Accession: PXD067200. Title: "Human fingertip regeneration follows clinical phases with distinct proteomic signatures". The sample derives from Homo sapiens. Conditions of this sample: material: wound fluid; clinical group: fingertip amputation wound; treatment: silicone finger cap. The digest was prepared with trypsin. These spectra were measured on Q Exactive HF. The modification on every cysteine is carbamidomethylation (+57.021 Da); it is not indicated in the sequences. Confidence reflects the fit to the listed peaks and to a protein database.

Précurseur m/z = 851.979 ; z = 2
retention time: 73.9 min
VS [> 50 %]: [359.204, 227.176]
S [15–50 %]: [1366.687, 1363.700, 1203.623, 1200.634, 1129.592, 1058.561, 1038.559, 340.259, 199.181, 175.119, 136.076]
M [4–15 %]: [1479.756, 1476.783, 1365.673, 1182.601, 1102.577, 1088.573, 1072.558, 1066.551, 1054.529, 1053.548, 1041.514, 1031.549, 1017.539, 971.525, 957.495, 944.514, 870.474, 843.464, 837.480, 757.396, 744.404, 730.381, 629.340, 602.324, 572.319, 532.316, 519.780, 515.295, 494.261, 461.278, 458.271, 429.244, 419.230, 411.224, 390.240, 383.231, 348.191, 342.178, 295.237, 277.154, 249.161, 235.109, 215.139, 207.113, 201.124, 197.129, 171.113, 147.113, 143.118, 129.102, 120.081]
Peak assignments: immonium Y (136.08) | y1+ (175.12) | int VP (197.13) | a2+ (199.18) | int SI (201.12) | b2+ (227.18) | int IY-CO (249.16) | int IY (277.15) | b3+ (340.26) | y3-NH3+ (342.18) | y3+ (359.20) | int LIY (390.24) | y4+ (458.27) | y5+ (515.30) | y14-NH3++ (730.38) | parent-NH3++ (843.46) | y10+ (1072.56) | y12-H2O+ (1182.60) | y12+ (1200.63) | y13+ (1363.70) | y14+ (1476.78)
Possible sequences: {"LLIYGASILEDGVPSR": 0.90}
Modifications: none | Formula: C77H127N19O24 | Theoretical neutral mass: 1701.9301 Da | Bond coverage: 8 of 15 | Residues the ladder does not order: G5-A6, S7-D11, P14-S15